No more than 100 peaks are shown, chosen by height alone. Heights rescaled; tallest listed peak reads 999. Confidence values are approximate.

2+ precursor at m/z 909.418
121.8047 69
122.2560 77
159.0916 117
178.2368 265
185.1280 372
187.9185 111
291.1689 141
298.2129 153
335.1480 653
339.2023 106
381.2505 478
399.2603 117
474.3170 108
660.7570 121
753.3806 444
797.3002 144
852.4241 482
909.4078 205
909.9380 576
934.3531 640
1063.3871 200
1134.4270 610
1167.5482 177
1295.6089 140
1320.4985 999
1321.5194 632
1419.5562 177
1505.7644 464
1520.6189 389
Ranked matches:
  ALLTVWAEHMSEDC[+57.0215]R (confidence 99%)
Molecular formula: C77H120N22O25S2
Neutral mass: 1816.821 Da
Peak assignments: 159.0916 (imm W) | 185.1280 (b2) | 298.2129 (b3) | 335.1480 (y2) | 381.2505 (b4-H2O) | 399.2603 (b4) | 660.7570 (y10^2+) | 797.3002 (y6) | 934.3531 (y7) | 1063.3871 (y8) | 1134.4270 (y9) | 1320.4985 (y10) | 1419.5562 (y11) | 1520.6189 (y12)

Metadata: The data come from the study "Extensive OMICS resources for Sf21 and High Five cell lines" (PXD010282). Species in the dataset: Spodoptera frugiperda and Trichoplusia ni. Conditions of this sample: strain: High Five; material: cells; extract: tryptic peptides, high pH reversed-phase prefractionated; method: MaxQuant Andromeda peak list, HCD FTMS. Peptides were generated by digestion with trypsin. Fragment peaks have been charge-reduced to 1+ wherever their charge could be determined.